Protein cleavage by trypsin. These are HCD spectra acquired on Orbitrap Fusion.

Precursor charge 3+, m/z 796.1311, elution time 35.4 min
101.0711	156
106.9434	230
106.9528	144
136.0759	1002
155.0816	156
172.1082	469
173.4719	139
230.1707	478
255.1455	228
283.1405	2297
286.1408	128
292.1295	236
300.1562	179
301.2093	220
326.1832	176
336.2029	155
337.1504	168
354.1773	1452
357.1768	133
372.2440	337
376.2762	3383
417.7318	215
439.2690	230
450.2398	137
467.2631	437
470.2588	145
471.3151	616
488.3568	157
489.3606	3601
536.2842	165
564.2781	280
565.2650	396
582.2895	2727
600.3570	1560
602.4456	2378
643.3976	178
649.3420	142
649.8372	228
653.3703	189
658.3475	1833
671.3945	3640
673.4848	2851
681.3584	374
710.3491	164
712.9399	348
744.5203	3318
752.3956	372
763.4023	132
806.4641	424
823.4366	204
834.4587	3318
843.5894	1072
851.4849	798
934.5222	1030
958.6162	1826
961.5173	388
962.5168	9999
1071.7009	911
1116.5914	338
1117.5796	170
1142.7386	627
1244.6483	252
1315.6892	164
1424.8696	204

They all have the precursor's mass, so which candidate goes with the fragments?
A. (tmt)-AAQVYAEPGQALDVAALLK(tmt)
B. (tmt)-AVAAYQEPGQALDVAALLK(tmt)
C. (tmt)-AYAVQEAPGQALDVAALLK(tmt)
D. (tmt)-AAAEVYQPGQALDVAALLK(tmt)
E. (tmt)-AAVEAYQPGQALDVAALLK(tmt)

The peptide is (tmt)-AAVEAYQPGQALDVAALLK(tmt) (E).

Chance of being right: 0.99
Fragment matches:
376.2762 y1
489.3606 y2
602.4456 y3
673.4848 y4
744.5203 y5
843.5894 y6
958.6162 y7
1071.7009 y8
1142.7386 y9
1424.8696 y12
712.9399 y12^2
301.2093 b1
372.2440 b2
471.3151 b3
600.3570 b4
671.3945 b5
834.4587 b6
962.5168 b7
1116.5914 b9
1244.6483 b10
1315.6892 b11
643.3976 a5
806.4641 a6
934.5222 a7
155.0816 PG internal
283.1405 QPG internal
286.1408 DVA internal
292.1295 YQ internal
300.1562 AVE internal
354.1773 PGQA internal
357.1768 DVAA internal
467.2631 PGQAL internal
582.2895 PGQALD internal
101.0711 imm(Q)
136.0759 imm(Y)
230.1707 cleaved tag